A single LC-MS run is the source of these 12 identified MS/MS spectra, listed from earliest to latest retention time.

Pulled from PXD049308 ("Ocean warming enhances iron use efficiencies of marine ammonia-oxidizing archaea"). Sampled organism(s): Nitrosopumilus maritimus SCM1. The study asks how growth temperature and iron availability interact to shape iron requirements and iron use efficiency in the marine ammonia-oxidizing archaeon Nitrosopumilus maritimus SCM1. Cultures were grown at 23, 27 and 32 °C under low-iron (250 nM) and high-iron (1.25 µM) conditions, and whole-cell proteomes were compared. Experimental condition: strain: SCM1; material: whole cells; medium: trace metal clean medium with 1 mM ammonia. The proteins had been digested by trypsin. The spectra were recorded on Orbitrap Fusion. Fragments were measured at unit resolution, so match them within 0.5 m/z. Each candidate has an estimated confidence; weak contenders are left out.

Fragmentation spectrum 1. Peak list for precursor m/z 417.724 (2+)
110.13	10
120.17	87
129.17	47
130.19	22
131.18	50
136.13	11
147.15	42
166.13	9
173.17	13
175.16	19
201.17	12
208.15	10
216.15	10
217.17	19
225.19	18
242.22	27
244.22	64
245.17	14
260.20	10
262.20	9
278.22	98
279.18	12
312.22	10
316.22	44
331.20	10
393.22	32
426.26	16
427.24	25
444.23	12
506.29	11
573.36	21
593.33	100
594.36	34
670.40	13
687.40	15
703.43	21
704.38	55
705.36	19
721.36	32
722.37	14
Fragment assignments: y1+ 147.15, y2+ 278.22, y3+ 393.22, y4+ 506.29, y5+ 593.33, y6+ 721.36, b2+ 242.22, y1-H2O+ 129.17, y2-H2O+ 260.20, b2-NH3+ 225.19, b3-NH3+ 312.22, b6-H2O+ 670.40, y5+ isotope 594.36, y6+ isotope 722.37
Proposed sequence: IQSLDMK
Conf.: 0.99
Not ruled out: none
Calculated monoisotopic mass: 833.4317 Da; Backbone bonds with an ion: 6 of 6

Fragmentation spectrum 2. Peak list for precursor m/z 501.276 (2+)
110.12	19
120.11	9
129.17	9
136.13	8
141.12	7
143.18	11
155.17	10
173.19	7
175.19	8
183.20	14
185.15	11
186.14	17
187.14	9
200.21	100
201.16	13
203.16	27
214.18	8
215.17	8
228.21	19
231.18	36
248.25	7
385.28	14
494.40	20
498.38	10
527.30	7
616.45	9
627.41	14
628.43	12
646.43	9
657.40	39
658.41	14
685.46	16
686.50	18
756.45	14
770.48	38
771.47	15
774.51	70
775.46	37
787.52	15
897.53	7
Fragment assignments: y2+ 248.25, y3+ 385.28, y4+ 498.38, y5+ 627.41, y6+ 774.51, b2+ 228.21, y1-H2O+ 129.17, y2-NH3+ 231.18, y6-H2O+ 756.45, a2+ 200.21, H immonium 110.12, F immonium 120.11, y6+ isotope 775.46
Proposed sequence: NIFEIHTK
Conf.: 0.99
Not ruled out: none
Calculated monoisotopic mass: 1000.5342 Da; Backbone bonds with an ion: 5 of 7

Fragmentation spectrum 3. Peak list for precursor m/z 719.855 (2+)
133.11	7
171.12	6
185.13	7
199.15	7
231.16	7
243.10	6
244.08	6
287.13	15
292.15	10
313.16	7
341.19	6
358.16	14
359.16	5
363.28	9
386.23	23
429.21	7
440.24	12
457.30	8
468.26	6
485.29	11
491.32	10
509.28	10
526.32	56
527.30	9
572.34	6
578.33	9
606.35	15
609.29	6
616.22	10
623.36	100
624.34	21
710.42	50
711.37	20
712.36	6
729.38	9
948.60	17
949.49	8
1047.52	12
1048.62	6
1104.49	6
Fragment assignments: y1+ 133.11, y4+ 429.21, y5+ 526.32, y6+ 623.36, y7+ 710.42, b3+ 287.13, b4+ 386.23, b5+ 485.29, b6+ 616.22, b7+ 729.38, y2-H2O+ 243.10, y2-NH3+ 244.08, y5-NH3+ 509.28, y6-NH3+ 606.35, b5-NH3+ 468.26, a4+ 358.16, a5+ 457.30, y5+ isotope 527.30, y6+ isotope 624.34
Proposed sequence: GDNVVMISPPPAQN
Conf.: 0.99
Not ruled out: none
Calculated monoisotopic mass: 1437.6922 Da; Backbone bonds with an ion: 9 of 13

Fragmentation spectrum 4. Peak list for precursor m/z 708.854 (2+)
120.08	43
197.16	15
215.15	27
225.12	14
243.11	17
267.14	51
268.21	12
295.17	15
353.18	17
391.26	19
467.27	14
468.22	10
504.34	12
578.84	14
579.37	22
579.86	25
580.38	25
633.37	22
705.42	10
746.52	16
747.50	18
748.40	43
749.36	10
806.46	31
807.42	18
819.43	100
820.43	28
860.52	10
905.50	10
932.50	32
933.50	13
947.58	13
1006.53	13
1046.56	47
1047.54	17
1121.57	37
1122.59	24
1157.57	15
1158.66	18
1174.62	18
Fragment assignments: y3+ 391.26, y4+ 504.34, y5+ 633.37, y6+ 748.40, y7+ 819.43, y8+ 932.50, y9+ 1046.56, y10+ 1174.62, b2+ 243.11, y10-NH3+ 1157.57, y10-H2O++ 578.84, b2-H2O+ 225.12, b3-H2O+ 353.18, b4-H2O+ 467.27, b5-H2O+ 580.38, a2+ 215.15, y6+ isotope 749.36, y7+ isotope 820.43, y8+ isotope 933.50, y9+ isotope 1047.54
Proposed sequence: EIQNLADEISER
Conf.: 0.99
Not ruled out: none
Calculated monoisotopic mass: 1415.6892 Da; Backbone bonds with an ion: 8 of 11

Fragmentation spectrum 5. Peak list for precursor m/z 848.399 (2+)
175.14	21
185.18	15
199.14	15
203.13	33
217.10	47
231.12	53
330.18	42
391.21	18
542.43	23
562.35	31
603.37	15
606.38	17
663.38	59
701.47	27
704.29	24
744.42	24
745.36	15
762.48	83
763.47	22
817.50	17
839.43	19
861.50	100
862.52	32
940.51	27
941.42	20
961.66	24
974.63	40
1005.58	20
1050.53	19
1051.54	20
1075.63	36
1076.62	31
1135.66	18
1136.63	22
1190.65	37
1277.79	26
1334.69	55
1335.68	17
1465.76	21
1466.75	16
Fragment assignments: y1+ 175.14, y3+ 391.21, y5+ 562.35, y6+ 663.38, y7+ 762.48, y8+ 861.50, y9+ 974.63, y10+ 1075.63, y11+ 1190.65, y12+ 1277.79, y13+ 1334.69, y14+ 1465.76, b2+ 231.12, y7-H2O+ 744.42, b6-H2O+ 603.37, b7-H2O+ 704.29, b8-H2O+ 817.50, a2+ 203.13, a10+ 1005.58, precursor-H2O++ 839.43, y7-H2O+ isotope 745.36, y7+ isotope 763.47, y8+ isotope 862.52, y10+ isotope 1076.62, y13+ isotope 1335.68, y14+ isotope 1466.75
Proposed sequence: TEMGSDTIVVTGNTDR
Conf.: 0.99
Not ruled out: none
Calculated monoisotopic mass: 1694.7781 Da; Backbone bonds with an ion: 12 of 15

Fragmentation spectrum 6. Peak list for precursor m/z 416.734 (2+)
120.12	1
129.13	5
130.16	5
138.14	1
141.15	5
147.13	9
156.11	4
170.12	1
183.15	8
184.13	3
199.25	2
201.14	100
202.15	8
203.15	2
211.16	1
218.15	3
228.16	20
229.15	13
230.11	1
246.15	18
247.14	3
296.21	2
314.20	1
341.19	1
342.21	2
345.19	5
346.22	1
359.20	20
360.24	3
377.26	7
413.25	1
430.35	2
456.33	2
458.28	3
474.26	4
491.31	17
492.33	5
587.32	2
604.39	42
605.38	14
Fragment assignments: y1+ 147.13, y2+ 246.15, y3+ 377.26, y4+ 491.31, y5+ 604.39, y1-H2O+ 129.13, y1-NH3+ 130.16, y2-H2O+ 228.16, y3-H2O+ 359.20, y4-NH3+ 474.26, a2+ 201.14, y4+ isotope 492.33, y5+ isotope 605.38
Proposed sequence: DLLNMVK
Conf.: 0.99
Not ruled out: none
Calculated monoisotopic mass: 831.4524 Da; Backbone bonds with an ion: 5 of 6

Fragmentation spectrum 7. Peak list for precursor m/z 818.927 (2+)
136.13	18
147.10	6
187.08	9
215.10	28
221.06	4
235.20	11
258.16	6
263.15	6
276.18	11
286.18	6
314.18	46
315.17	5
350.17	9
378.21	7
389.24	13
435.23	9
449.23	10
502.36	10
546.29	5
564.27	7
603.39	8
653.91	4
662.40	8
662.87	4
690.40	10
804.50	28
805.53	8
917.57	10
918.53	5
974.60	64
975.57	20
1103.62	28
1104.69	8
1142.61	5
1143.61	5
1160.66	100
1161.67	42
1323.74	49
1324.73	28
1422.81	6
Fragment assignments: y1+ 147.10, y2+ 276.18, y3+ 389.24, y4+ 502.36, y5+ 603.39, y6+ 690.40, y7+ 804.50, y8+ 917.57, y9+ 974.60, y10+ 1103.62, y11+ 1160.66, y12+ 1323.74, y12++ 662.40, y13+ 1422.81, b2+ 215.10, b3+ 314.18, y2-H2O+ 258.16, y11-H2O+ 1142.61, a2+ 187.08, a3+ 286.18, a4+ 449.23, Y immonium 136.13, y8+ isotope 918.53, y9+ isotope 975.57, y10+ isotope 1104.69, y11+ isotope 1161.67, y12+ isotope 1324.73
Proposed sequence: VDVYGEGLNSTLLEK
Conf.: 0.99
Not ruled out: none
Calculated monoisotopic mass: 1635.8356 Da; Backbone bonds with an ion: 13 of 14

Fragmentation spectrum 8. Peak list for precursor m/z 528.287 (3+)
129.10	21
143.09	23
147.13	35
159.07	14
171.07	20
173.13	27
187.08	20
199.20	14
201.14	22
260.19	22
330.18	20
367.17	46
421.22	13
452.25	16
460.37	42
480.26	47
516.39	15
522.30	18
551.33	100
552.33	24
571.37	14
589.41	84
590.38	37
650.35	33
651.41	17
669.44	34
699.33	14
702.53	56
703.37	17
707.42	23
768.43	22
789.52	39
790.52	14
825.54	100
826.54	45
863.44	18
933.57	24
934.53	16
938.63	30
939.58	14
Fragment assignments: y1+ 147.13, y2+ 260.19, y4+ 460.37, y5+ 589.41, y6+ 702.53, y7+ 789.52, y9+ 933.57, b3+ 367.17, b4+ 480.26, b5+ 551.33, b6+ 650.35, b7+ 707.42, y1-H2O+ 129.10, y5-H2O+ 571.37, b9-H2O+ 863.44, a4+ or y13+++ 452.25, precursor-H2O+++ 522.30, y5+ isotope 590.38, b6+ isotope 651.41, y6+ isotope 703.37, y7+ isotope 790.52, y9+ isotope 934.53
Proposed sequence: DNHIAVGSSLESLIK
Conf.: 0.99
Not ruled out: none
Calculated monoisotopic mass: 1581.8362 Da; Backbone bonds with an ion: 11 of 14

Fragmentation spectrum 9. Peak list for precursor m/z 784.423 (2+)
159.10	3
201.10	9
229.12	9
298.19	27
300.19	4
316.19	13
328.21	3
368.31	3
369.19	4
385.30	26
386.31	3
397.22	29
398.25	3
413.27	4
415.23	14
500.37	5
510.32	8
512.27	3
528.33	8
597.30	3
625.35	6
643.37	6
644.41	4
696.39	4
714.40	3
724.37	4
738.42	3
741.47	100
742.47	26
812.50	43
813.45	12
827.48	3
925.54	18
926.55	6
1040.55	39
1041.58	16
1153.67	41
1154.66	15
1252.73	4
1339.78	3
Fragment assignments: y3+ 385.30, y6+ 644.41, y7+ 741.47, y8+ 812.50, y9+ 925.54, y10+ 1040.55, y11+ 1153.67, y12+ 1252.73, y13+ 1339.78, b2+ 229.12, b3+ 316.19, b4+ 415.23, b5+ 528.33, b6+ 643.37, b8+ 827.48, y3-NH3+ 368.31, y7-NH3+ 724.37, b3-H2O+ 298.19, b4-H2O+ 397.22, b5-H2O+ 510.32, b6-H2O+ 625.35, b7-H2O+ 738.42, a2+ 201.10, y3+ isotope 386.31, b4-H2O+ isotope 398.25, y7+ isotope 742.47, y8+ isotope 813.45, y9+ isotope 926.55, y10+ isotope 1041.58, y11+ isotope 1154.66
Proposed sequence: DLSVLDLAPGSDPIR
Conf.: 0.99
Not ruled out: none
Calculated monoisotopic mass: 1566.8253 Da; Backbone bonds with an ion: 9 of 14

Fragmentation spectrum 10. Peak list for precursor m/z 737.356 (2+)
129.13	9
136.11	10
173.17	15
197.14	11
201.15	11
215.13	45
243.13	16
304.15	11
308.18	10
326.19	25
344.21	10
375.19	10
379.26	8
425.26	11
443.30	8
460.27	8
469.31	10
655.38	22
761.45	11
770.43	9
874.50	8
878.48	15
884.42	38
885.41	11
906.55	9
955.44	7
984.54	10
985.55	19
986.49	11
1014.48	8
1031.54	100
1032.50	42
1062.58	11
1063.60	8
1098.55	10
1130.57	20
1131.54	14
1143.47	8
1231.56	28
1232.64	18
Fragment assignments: y3+ 469.31, y5+ 655.38, y6+ 770.43, y7+ 884.42, y8+ 1031.54, y9+ 1130.57, y10+ 1231.56, b2+ 243.13, b3+ 344.21, b4+ 443.30, y2-H2O+ 304.15, y8-NH3+ 1014.48, b3-H2O+ 326.19, b4-H2O+ 425.26, a2+ 215.13, y7+ isotope 885.41, y8+ isotope 1032.50, y9+ isotope 1131.54, y10+ isotope 1232.64
Proposed sequence: EITVFNDGEFFR
Conf.: 0.99
Not ruled out: none
Calculated monoisotopic mass: 1472.6936 Da; Backbone bonds with an ion: 7 of 11

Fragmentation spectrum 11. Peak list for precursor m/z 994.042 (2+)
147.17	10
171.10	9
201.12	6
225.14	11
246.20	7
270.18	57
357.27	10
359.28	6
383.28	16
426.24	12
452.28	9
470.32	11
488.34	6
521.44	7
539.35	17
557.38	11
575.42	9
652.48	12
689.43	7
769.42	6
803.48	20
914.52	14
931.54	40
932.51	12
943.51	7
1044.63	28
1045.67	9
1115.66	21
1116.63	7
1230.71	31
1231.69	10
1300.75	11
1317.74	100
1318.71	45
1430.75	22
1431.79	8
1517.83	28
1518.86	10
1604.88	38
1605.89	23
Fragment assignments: y1+ 147.17, y2+ 246.20, y3+ 359.28, y4+ 488.34, y5+ 575.42, y6+ 689.43, y7+ 803.48, y8+ 931.54, y9+ 1044.63, y10+ 1115.66, y11+ 1230.71, y12+ 1317.74, y13+ 1430.75, y14+ 1517.83, y15+ 1604.88, b2+ 171.10, b3+ 270.18, b4+ 383.28, b5+ 470.32, b6+ 557.38, b10+ 943.51, y8-NH3+ 914.52, y12-NH3+ 1300.75, b5-H2O+ 452.28, b6-H2O+ 539.35, b7-H2O+ 652.48, y8+ isotope 932.51, y9+ isotope 1045.67, y10+ isotope 1116.63, y11+ isotope 1231.69, y12+ isotope 1318.71, y13+ isotope 1431.79, y14+ isotope 1518.86, y15+ isotope 1605.89
Proposed sequence: GLVISSISDAIQNNSELVK
Conf.: 0.99
Not ruled out: none
Calculated monoisotopic mass: 1986.0633 Da; Backbone bonds with an ion: 17 of 18

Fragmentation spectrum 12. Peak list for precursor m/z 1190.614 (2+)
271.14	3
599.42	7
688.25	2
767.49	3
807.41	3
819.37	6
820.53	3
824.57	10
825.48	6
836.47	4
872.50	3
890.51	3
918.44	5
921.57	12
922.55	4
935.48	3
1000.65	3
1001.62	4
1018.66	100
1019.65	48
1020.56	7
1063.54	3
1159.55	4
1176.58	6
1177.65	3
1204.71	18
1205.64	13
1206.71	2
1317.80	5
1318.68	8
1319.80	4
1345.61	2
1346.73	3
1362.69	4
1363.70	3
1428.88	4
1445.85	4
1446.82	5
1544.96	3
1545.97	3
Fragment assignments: y5+ 599.42, y7+ 767.49, y8+ 824.57, y9+ 921.57, y10+ 1018.66, y11+ 1204.71, y12+ 1317.80, y13+ 1445.85, y14+ 1544.96, b3+ 271.14, b8+ 836.47, b9+ 935.48, b10+ 1063.54, b11+ 1176.58, b12+ 1362.69, y8-NH3+ 807.41, y10-H2O+ 1000.65, y10-NH3+ 1001.62, y13-NH3+ 1428.88, b7-NH3+ 688.25, b8-NH3+ 819.37, b9-NH3+ 918.44, b11-NH3+ 1159.55, b12-NH3+ 1345.61, b8-NH3+ isotope 820.53, y8+ isotope 825.48, y9+ isotope 922.55, y10+ isotope 1019.65, b11+ isotope 1177.65, y11+ isotope 1205.64, b12+ isotope 1363.70, y14+ isotope 1545.97
Proposed sequence: VGNVGDYMVQLWPPGPAPNQIK
Conf.: 0.90
Not ruled out: none
Calculated monoisotopic mass: 2379.2045 Da; Backbone bonds with an ion: 10 of 21